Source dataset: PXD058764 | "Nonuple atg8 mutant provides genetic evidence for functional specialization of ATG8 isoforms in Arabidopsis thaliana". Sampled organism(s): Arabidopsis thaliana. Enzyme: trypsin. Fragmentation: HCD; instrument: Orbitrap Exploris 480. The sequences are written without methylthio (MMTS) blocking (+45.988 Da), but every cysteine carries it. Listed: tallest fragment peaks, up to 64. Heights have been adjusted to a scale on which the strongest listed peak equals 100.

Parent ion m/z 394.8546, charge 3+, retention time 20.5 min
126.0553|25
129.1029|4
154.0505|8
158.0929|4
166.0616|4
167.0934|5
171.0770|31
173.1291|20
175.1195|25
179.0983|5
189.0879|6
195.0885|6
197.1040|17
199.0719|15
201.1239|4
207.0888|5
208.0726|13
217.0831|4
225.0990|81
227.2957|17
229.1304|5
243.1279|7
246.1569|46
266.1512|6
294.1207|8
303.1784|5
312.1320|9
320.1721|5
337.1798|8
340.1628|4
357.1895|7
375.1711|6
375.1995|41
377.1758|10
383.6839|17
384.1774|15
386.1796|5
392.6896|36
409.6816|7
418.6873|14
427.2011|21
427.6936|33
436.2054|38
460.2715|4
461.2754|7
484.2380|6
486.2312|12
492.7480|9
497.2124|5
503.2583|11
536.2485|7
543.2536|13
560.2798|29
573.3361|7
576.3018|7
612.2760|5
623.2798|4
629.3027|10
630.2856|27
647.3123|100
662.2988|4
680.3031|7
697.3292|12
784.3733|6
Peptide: [Glu->pyro-Glu]-ESLSHSGQEAR (70%)
Interpreted peaks: y1-NH3 = 158.0929, a2 = 171.0770, internal SL-CO = 173.1291, y1 = 175.1195, y3-H2O^2 = 179.0983, internal SH-CO = 197.1040, b2 = 199.0719, internal SL = 201.1239, internal SH-H2O = 207.0888, internal SH = 225.0990, y2-NH3 = 229.1304, y4-H2O^2 = 243.1279, y2 = 246.1569, internal SHS-H2O = 294.1207, internal SHS = 312.1320, y3-H2O = 357.1895, y3 = 375.1995, y7-H2O^2 = 383.6839, y7-NH3^2 = 384.1774, y7^2 = 392.6896, y8-H2O^2 = 427.2011, y8-NH3^2 = 427.6936, y8^2 = 436.2054, y9-NH3^2 = 484.2380, y4-NH3 = 486.2312, y9^2 = 492.7480, y4 = 503.2583, b5 = 536.2485, y5-NH3 = 543.2536, y5 = 560.2798, b6 = 623.2798, y6-H2O = 629.3027, y6-NH3 = 630.2856, y6 = 647.3123, b7 = 680.3031, y7 = 784.3733